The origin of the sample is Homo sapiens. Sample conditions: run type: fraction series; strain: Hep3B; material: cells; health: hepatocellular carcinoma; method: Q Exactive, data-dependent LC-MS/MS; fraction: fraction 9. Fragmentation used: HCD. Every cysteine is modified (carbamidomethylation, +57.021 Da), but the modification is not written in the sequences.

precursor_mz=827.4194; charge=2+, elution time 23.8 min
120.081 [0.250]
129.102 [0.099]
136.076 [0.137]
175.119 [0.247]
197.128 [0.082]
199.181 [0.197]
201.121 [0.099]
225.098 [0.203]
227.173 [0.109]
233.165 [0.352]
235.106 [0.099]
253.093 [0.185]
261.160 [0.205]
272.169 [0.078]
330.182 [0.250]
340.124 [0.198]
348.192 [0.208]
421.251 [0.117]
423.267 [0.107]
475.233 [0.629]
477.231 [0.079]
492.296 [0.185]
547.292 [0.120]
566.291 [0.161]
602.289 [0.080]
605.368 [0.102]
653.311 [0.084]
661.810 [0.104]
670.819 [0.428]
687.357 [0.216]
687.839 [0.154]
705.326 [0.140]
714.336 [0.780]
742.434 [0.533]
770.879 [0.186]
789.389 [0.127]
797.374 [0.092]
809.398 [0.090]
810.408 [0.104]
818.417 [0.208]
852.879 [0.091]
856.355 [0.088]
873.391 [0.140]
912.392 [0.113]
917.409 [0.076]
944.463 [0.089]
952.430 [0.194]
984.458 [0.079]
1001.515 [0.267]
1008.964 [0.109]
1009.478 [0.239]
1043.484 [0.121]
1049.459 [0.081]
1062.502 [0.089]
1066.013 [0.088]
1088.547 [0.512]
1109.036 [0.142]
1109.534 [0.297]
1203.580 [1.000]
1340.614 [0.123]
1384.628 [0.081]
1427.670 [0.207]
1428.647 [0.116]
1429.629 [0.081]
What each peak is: y1 at 175.12; y3 at 421.25; y4 at 492.30; y5 at 605.37; y6 at 742.43; y9 at 1001.52; y10 at 1088.55; y11 at 1203.58; y11²⁺ at 602.29; y12 at 1340.61; y12²⁺ at 670.82; y13 at 1427.67; y13²⁺ at 714.34; y14²⁺ at 770.88; b2 at 227.17; b5 at 566.29; b8 at 797.37; b9 at 912.39; b10 at 1049.46; y12-H2O²⁺ at 661.81; y13-H2O²⁺ at 705.33; a2 at 199.18; precursor-H2O²⁺ at 818.42; int(LS) at 201.12; int(SH) at 225.10; int(HD) at 253.09; int(SHD) at 340.12; imm. F at 120.08
Sequence: LLSHDSGSDHLAFVR
Posterior probability: 99%
PTMs: none
Calculated monoisotopic mass: 1652.8271 Da
Backbone bonds with an ion: 12 of 14
Taxon: Homo sapiens
Observed mass: 1652.824 Da